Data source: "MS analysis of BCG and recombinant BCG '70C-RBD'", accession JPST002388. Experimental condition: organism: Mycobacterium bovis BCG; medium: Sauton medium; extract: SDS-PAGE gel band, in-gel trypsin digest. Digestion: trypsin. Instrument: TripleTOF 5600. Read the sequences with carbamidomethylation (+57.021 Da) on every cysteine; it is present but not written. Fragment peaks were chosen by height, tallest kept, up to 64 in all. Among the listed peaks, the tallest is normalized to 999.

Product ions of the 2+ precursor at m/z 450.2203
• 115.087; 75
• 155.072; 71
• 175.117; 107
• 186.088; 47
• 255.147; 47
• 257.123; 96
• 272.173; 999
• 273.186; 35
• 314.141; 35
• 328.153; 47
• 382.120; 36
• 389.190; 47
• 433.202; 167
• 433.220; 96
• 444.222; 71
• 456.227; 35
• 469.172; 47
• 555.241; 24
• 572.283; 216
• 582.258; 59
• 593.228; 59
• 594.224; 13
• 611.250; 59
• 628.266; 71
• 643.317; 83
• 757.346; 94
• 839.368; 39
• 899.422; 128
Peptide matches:
1. AANAQGDPR [99%]
Mods: none
Theoretical neutral mass: 898.4257 Da
Precursor error: +0.4 ppm
Intensity explained: 77%
Cleavages seen: 6 of 8
Precursor neutral mass: 898.426 Da
Annotation:
115.087,a2
175.117,y1
186.088,int(AN)
255.147,y2-NH3
257.123,b3
272.173,y2
314.141,int(NAQ)
328.153,b4
444.222,y4
456.227,b5
555.241,y5-NH3
572.283,y5
611.250,b7-NH3
628.266,b7
643.317,y6
757.346,y7
899.422,precursor